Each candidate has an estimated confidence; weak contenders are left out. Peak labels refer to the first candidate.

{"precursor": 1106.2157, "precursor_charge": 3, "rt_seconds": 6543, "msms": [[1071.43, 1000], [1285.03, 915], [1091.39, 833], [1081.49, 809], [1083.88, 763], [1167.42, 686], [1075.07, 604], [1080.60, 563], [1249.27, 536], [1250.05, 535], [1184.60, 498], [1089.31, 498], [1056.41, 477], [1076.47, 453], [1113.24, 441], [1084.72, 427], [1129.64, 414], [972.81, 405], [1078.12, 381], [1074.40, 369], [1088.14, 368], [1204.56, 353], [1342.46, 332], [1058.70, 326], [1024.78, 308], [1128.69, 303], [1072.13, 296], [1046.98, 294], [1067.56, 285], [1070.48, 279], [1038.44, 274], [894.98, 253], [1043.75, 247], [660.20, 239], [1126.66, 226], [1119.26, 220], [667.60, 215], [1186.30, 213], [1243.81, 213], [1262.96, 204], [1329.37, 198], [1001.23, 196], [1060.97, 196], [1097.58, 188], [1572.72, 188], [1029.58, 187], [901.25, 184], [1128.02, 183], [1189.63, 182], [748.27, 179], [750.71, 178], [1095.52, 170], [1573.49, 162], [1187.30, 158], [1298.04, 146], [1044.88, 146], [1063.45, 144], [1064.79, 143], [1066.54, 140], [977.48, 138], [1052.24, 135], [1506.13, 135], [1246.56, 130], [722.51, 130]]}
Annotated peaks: y5+ at 660.20, y9+ at 1074.40, y10+ +D at 1189.63, y18++ at 1070.48, y19++ +D at 1128.02, y20++ +L at 1184.60, y21++ +E at 1249.27, y22++ +A at 1285.03, y27++ at 1572.72, b7+ at 748.27
Leading candidate: TAFDEAIAELDTLNEDSYKDSTLIMQLLR picked at isotope +1 [very weak]
Precursor neutral mass: 3315.625 Da (M+1 peak)

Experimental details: Experimental condition: material: liver. For digestion, trypsin was used. The technique used to fragment the peptides was CID. Fragment masses are of low resolution, good to about 0.5 m/z.